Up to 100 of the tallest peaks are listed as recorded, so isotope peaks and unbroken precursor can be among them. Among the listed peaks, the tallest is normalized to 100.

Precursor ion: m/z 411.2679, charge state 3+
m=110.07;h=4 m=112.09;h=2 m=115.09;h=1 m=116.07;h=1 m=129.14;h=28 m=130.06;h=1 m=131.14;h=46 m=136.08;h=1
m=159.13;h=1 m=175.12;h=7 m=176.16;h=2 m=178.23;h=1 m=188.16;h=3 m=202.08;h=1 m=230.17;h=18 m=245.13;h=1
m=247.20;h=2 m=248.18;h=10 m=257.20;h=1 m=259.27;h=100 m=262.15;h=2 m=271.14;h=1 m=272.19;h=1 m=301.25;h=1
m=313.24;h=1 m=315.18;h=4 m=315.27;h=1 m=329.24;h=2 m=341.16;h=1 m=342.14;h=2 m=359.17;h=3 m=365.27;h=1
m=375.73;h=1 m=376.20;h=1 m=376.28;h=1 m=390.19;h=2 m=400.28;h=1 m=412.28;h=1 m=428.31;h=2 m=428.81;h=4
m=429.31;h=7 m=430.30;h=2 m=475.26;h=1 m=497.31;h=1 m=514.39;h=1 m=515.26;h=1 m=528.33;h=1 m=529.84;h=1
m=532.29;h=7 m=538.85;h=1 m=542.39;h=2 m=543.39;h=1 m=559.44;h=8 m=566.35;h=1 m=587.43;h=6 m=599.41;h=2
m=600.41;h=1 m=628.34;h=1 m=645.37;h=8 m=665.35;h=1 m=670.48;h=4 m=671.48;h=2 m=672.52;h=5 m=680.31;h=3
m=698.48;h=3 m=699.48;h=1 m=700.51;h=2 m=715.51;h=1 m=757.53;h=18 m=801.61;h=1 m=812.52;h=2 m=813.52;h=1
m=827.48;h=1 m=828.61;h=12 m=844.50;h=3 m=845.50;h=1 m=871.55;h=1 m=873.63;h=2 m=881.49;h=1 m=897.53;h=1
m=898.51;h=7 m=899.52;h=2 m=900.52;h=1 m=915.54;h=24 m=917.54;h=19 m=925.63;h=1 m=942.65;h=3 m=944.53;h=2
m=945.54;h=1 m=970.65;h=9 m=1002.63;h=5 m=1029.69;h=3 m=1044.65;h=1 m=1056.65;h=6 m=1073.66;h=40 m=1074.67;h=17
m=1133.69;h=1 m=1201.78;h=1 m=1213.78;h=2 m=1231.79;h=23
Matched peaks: [(175.12, "y1"), (262.15, "y2"), (376.20, "y3"), (475.26, "y4"), (532.29, "y5"), (645.37, "y6"), (587.43, "b1"), (700.51, "b2"), (757.53, "b3"), (428.81, "b4^2+"), (970.65, "b5"), (245.13, "y2-17"), (359.17, "y3-17"), (515.26, "y5-17"), (628.34, "y6-17"), (559.44, "a1"), (672.52, "a2"), (942.65, "a5"), (1231.79, "prec"), (112.09, "immonium R-17"), (230.17, "cleaved tag"), (129.14, "reporter ion"), (131.14, "reporter ion")]
Top hit: (+229.16)-K(+229.16)IGVNSR
Certainty: secure
Modifications: a TMT 6/10/11-plex tag on the N-terminus and a TMT 6/10/11-plex tag on K1
Formula: C48[13C]8H100N14[15N]2O14
Theoretical neutral mass: 1230.7814 Da
Precursor mass error: +0.4 ppm
Share of listed intensity explained: 37%
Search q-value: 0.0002
Protein: D-3-phosphoglycerate dehydrogenase (serA, P35136)
Protein positions: 178-184
Species: Bacillus subtilis
Neutral mass: 1230.782 Da
Residues the ladder does not order: none

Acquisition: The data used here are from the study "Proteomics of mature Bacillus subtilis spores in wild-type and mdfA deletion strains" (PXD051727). The sample derives from Bacillus subtilis PY79. Cleavage enzyme: trypsin. Instrument for these spectra: Orbitrap Fusion.